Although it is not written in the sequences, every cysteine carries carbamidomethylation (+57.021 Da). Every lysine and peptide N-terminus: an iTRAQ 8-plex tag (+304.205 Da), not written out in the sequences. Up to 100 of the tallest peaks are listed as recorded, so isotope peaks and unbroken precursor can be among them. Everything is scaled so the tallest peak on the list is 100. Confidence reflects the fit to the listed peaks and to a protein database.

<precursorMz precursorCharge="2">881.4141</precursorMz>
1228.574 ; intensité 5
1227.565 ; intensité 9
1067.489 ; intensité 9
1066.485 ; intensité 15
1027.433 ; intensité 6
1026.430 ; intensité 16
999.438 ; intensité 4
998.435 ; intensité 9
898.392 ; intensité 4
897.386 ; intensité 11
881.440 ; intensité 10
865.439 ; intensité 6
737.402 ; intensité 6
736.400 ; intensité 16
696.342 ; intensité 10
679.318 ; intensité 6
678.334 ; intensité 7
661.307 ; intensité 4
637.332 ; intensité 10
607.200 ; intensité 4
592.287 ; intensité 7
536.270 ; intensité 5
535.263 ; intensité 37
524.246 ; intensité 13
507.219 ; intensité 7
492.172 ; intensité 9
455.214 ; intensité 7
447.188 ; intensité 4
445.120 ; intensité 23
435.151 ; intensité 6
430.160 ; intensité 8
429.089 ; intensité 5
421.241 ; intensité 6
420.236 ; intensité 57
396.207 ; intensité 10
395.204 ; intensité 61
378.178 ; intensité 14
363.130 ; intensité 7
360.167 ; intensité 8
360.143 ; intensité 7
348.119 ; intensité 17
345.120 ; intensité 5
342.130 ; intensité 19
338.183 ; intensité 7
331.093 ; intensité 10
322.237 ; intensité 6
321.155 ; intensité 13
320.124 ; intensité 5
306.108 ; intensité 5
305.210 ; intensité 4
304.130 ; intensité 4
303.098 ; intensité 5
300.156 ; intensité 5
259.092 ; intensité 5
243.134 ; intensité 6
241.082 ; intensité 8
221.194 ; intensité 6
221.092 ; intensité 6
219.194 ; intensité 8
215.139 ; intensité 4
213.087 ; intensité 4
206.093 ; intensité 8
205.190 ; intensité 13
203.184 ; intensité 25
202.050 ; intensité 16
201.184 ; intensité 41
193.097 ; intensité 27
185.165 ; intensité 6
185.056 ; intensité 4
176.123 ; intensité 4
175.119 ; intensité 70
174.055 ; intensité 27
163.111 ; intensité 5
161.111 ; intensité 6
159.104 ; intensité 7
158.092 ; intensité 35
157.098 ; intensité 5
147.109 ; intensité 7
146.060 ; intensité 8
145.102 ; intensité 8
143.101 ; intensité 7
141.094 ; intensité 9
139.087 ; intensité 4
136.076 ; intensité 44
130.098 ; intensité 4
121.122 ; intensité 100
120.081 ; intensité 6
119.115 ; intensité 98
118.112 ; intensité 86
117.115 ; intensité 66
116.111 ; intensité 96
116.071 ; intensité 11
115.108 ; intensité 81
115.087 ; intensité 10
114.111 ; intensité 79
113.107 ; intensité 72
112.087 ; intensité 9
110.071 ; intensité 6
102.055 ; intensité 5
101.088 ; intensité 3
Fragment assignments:
175.119  y1
338.183  y2
395.204  y3
524.246  y4
637.332  y5
736.400  y6
865.439  y7
1227.565  y10
420.236  b1
535.263  b2
592.287  b3
679.318  b4
897.386  b5
1026.430  b6
158.092  y1-NH3
321.155  y2-NH3
378.178  y3-NH3
507.219  y4-NH3
1066.485  y8-NH3
661.307  b4-H2O
998.435  a6
193.097  int GY-CO
215.139  int IE-CO
221.092  int GY
243.134  int IE
300.156  int IEG
306.108  int SW[Dioxidation]
320.124  int W[Dioxidation]E-CO
345.120  int GSW[Dioxidation]-H2O
348.119  int W[Dioxidation]E
363.130  int GSW[Dioxidation]
435.151  int SW[Dioxidation]E
447.188  int W[Dioxidation]EV
492.172  int GSW[Dioxidation]E
102.055  immonium E
112.087  immonium R-NH3
136.076  immonium Y
305.210  intact tag
113.107  reporter
114.111  reporter
115.108  reporter
116.111  reporter
117.115  reporter
118.112  reporter
119.115  reporter
121.122  reporter
176.123  y1+i
396.207  y3+i
421.241  b1+i
536.270  b2+i
737.402  y6+i
898.392  b5+i
999.438  a6+i
1027.433  b6+i
1067.489  y8-NH3+i
1228.574  y10+i
Suggested sequence: DDGSW[Dioxidation]EVIEGYR, probability 90%
Modified residues: dioxidation on W5 | Cleavages seen: 11 of 11 | From protein: Glutamate dehydrogenase 1, mitochondrial (Glud1, P10860) | Observed mass: 1760.814 Da | Order taken from the database: none

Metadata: Material from Rattus rattus was analysed. Sample details: material: INS-1E insulinoma cells; strain: INS-1E. The digestion used trypsin. Acquisition: HCD on LTQ Orbitrap Velos.